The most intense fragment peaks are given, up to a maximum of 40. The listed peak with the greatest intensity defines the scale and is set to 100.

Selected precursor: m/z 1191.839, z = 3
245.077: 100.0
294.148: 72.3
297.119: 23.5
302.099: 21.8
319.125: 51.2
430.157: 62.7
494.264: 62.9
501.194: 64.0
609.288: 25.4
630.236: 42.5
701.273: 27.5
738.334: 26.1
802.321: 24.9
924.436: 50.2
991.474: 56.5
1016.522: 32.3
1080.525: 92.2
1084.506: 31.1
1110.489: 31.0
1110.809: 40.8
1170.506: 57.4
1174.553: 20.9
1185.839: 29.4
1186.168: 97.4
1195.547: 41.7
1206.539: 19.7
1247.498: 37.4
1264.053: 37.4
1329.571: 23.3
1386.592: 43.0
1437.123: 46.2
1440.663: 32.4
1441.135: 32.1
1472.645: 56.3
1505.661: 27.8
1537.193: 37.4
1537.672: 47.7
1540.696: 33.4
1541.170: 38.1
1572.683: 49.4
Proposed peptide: DEGQAEATNMDEDADGKKEQTDDGVSVEDTVM[Oxidation]K
Certainty: confident, 99%
PTMs: oxidation on M32
Explained intensity: 76%
Measured neutral mass: 3572.495 Da
Peak assignments: b2 = 245.08, y2 = 294.15, b3 = 302.10, b4 = 430.16, y4 = 494.26, b5 = 501.19, y5 = 609.29, b6 = 630.24, b7 = 701.27, y6 = 738.33, b8 = 802.32, y8 = 924.44, y18²⁺ = 991.47, y10-CH4SO = 1016.52, y10 = 1080.53, y20²⁺ = 1084.51, precursor-CH4SO³⁺ = 1170.51, precursor-H2O³⁺ = 1185.84, precursor-NH3³⁺ = 1186.17, y11 = 1195.55, y22²⁺ = 1206.54, b23²⁺ = 1247.50, y23²⁺ = 1264.05, y24²⁺ = 1329.57, y25²⁺ = 1386.59, y26²⁺ = 1437.12, y27²⁺ = 1472.65, y29²⁺ = 1572.68

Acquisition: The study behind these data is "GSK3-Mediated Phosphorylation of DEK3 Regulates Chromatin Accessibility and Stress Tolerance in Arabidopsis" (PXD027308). The origin of the sample is Arabidopsis thaliana. Sample conditions: material: seedling nuclei; time: 10 days old; genotype: DEK3 T313A-GFP (phospho-null); treatment: GFP immunoprecipitation; extract: anti-GFP pull-down of cross-linked nuclear extract. Proteins were subjected to digestion with trypsin. Data were collected with HCD fragmentation on Q Exactive.